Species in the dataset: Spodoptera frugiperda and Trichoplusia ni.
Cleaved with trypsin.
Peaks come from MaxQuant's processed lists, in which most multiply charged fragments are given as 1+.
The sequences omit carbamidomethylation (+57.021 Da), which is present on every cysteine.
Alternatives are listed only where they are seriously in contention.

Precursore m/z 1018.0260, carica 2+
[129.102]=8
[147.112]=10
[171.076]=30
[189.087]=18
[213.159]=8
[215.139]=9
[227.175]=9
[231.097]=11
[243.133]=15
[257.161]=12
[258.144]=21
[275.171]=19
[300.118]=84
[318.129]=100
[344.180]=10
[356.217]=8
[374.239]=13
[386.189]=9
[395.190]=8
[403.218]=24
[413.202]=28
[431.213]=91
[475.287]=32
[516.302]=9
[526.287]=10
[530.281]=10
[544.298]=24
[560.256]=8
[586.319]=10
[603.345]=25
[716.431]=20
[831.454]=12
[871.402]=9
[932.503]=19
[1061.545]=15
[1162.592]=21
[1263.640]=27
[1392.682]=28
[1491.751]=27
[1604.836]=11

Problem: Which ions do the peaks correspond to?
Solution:
147.11 → y1
275.17 → y2
374.24 → y3
475.29 → y4
603.35 → y5
716.43 → y6
831.45 → y7
932.50 → y8
1061.55 → y9
1162.59 → y10
1263.64 → y11
1392.68 → y12
1491.75 → y13
1604.84 → y14
189.09 → b2
318.13 → b3
431.21 → b4
544.30 → b5
129.10 → y1-18
257.16 → y2-18
258.14 → y2-17
586.32 → y5-17
171.08 → b2-18
300.12 → b3-18
413.20 → b4-18
526.29 → b5-18
403.22 → a4
516.30 → a5
213.16 → int(IV)
215.14 → int(EI-28)
227.18 → int(II)
231.10 → int(TE)
243.13 → int(EI)
344.18 → int(TEI)
356.22 → int(EII)

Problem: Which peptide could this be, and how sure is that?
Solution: STEIIVETTETDIQTVQK (0.99)

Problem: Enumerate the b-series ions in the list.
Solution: b2, b3, b4 and b5.